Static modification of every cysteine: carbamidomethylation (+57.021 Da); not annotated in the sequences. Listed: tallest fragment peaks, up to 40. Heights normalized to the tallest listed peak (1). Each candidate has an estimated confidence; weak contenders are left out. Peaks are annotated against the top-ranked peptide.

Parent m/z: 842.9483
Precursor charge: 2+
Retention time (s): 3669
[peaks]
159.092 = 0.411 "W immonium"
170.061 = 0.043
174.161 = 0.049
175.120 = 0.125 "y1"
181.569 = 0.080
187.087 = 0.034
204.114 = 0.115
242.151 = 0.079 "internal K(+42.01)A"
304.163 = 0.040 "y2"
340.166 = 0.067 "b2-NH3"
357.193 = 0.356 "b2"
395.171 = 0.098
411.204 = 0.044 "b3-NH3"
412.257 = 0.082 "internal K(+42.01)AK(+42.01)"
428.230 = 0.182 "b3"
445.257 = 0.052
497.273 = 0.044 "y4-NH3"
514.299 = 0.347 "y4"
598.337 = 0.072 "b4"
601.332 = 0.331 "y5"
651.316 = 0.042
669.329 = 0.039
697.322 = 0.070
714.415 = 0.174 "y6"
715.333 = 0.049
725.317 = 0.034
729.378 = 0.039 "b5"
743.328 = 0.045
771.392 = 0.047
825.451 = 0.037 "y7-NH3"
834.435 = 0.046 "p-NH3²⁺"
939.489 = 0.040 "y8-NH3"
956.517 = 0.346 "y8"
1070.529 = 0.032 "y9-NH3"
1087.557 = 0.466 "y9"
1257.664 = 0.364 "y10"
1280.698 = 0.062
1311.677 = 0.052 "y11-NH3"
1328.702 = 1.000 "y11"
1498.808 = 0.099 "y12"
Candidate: WK(+42.01)AK(+42.01)MNQLSPLER
Certainty: 0.90
Mods: acetylation on K2 and acetylation on K4
Formula: C75H121N21O21S
Monoisotopic mass: 1683.8767 Da
Precursor mass error: +3.2 ppm
Share of listed intensity explained: 85%
Cleavages seen: 10 of 12
Protein: 1,3-beta-glucan synthase component FKS1 (FKS1, P38631)
Location: 289-301
Organism: Saccharomyces cerevisiae
Precursor neutral mass: 1683.882 Da
Order not shown by the fragments: N6-Q7, P10-L11

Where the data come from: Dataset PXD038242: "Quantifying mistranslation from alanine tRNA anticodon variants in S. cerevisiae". Source organism: Saccharomyces cerevisiae. Sample conditions: material: cells; medium: medium lacking leucine and uracil. Digestion protease: trypsin. Instrument: Orbitrap Eclipse (fragmentation by HCD).